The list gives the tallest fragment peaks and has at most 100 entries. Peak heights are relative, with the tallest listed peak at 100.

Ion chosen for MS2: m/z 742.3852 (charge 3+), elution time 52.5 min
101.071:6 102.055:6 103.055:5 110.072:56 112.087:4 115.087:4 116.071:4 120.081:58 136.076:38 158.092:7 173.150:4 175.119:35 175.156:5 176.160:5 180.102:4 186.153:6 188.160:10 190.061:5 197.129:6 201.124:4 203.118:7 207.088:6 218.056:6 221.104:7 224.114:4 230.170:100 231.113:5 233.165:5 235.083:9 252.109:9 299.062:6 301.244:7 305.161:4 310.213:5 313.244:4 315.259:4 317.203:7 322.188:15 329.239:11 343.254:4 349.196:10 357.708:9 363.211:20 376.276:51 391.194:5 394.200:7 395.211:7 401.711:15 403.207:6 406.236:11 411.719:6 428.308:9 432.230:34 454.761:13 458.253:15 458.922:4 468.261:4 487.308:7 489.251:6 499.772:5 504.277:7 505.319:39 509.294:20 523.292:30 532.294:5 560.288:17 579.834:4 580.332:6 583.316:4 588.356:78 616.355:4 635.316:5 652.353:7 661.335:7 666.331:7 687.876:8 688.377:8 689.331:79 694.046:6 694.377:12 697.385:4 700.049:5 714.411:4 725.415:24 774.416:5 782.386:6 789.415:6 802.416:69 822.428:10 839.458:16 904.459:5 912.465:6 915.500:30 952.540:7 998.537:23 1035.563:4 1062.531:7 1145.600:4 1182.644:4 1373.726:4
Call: (tmt)-SDGAELLM(ox)FLNHM(ox)EK(tmt) 99%
Modified residues: a TMT 6/10/11-plex tag on the N-terminus, oxidation on M8, oxidation on M13 and a TMT 6/10/11-plex tag on K15
Elemental formula: C91[13C]8H159N21[15N]2O30S2
Share of listed intensity explained: 58%
Bonds covered: 12 of 14
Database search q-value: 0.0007
Species: Mus musculus
Neutral mass: 2224.134 Da
Order not shown by the fragments: F9-N11
Labelled peaks:
y1: 376.276
y2: 505.319
y3: 652.353
y4: 789.415
y4(2+): 395.211
b1: 317.203
b2: 432.230
b3: 489.251
b4: 560.288
b5: 689.331
b6: 802.416
b7: 915.500
b8: 1062.531
y2-H2O: 487.308
y3-CH4SO: 588.356
y4-CH4SO: 725.415
y4-CH4SO(2+): 363.211
y5-CH4SO: 839.458
y6-CH4SO: 952.540
y6-H2O: 998.537
y6-H2O(2+): 499.772
y7-H2O: 1145.600
a4: 532.294
a5: 661.335
a6: 774.416
immonium E: 102.055
immonium H: 110.072
immonium F: 120.081
intact tag: 230.170

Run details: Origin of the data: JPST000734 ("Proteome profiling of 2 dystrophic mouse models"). This sample is of Mus musculus origin. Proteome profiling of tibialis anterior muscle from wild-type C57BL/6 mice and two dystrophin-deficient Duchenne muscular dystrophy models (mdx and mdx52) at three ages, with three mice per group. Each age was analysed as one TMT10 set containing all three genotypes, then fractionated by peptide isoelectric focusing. Sample details: strain: C57BL/6 background; material: tibialis anterior muscle; health: mixed: healthy and Duchenne muscular dystrophy models; time: 16 weeks of age; multiplexed genotypes: wild type, mdx, mdx52 (3 mice each); fraction: IEF fraction 55. Protease used: trypsin. Which instrument and fragmentation? Q Exactive and HCD.